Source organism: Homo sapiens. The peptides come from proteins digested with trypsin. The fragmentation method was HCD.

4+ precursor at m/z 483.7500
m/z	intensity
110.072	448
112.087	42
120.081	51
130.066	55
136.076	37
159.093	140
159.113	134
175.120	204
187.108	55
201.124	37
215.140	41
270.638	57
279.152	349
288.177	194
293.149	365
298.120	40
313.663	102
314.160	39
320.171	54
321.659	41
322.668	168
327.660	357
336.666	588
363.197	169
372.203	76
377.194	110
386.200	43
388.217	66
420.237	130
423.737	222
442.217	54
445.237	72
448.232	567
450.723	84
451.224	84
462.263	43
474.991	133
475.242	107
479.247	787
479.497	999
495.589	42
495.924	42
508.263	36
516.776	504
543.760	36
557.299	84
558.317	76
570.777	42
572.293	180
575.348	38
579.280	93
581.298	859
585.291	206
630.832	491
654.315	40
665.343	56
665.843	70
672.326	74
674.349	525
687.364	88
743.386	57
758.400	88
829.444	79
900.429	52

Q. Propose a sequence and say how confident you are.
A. RYQHSVEWAAELMRR, almost certain

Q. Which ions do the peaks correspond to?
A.
ion	m/z
y1+	175.120
y3+	462.263
y4+	575.348
y4++	288.177
y6++	388.217
y7++	423.737
y8++	516.776
y9++	581.298
y10++	630.832
y11++	674.349
y12+++	495.589
b2+	320.171
b3+	448.232
b4+	585.291
b4++	293.149
b5+	672.326
b5++	336.666
b6++	386.200
b7+	900.429
b7++	450.723
b8++	543.760
b9++	579.280
y3-NH3+	445.237
y4-NH3+	558.317
y5-NH3+	687.364
y6-NH3+	758.400
y7-NH3+	829.444
y8-NH3++	508.263
y9-H2O++	572.293
y11-H2O++	665.343
b5-H2O+	654.315
b5-H2O++	327.660
b6-H2O++	377.194
a3+	420.237
a4+	557.299
prec-H2O++++	479.247
prec-NH3++++	479.497
int(SV-CO)	159.113
int(SV)	187.108
imm. H	110.072
imm. R-NH3	112.087
imm. Y	136.076
imm. W	159.093
b7++ iso1	451.224
y12+++ iso1	495.924
y11-H2O++ iso1	665.843

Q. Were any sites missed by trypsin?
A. missed=2; after R1 and R14.

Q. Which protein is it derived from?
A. tRNA-splicing endonuclease subunit Sen2 (TSEN2, Q8NCE0), residues 103 to 117.